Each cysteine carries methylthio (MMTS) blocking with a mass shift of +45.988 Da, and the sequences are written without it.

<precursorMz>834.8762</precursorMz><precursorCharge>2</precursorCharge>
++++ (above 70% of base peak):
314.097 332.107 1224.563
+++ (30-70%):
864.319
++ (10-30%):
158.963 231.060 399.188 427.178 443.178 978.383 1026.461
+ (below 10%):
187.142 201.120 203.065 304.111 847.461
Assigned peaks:
y8: 1026.461
y10 +PT: 1224.563
b2 +DD: 231.060
b3 +T: 332.107
b3-18: 314.097
b4-18: 427.178
a2: 203.065
a3: 304.111
internal PTED: 443.178
Possible sequences:
1. DDTIPTEDYEEITK - highly likely, 90%
Modifications: none
Formula: C71H109N15O31
Matched intensity: 75%
Backbone bonds with an ion: 4 of 13
Protein match: Uridine permease (FUI1, P38196)
Species: Saccharomyces cerevisiae
Neutral mass: 1667.738 Da

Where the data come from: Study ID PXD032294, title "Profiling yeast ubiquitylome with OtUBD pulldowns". Sample source (organism): Saccharomyces cerevisiae. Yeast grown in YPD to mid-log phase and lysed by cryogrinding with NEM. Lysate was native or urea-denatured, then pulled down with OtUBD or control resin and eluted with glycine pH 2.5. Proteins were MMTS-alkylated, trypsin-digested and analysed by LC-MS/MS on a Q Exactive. Proteins were proteolysed with trypsin. The instrument in this experiment was Q Exactive.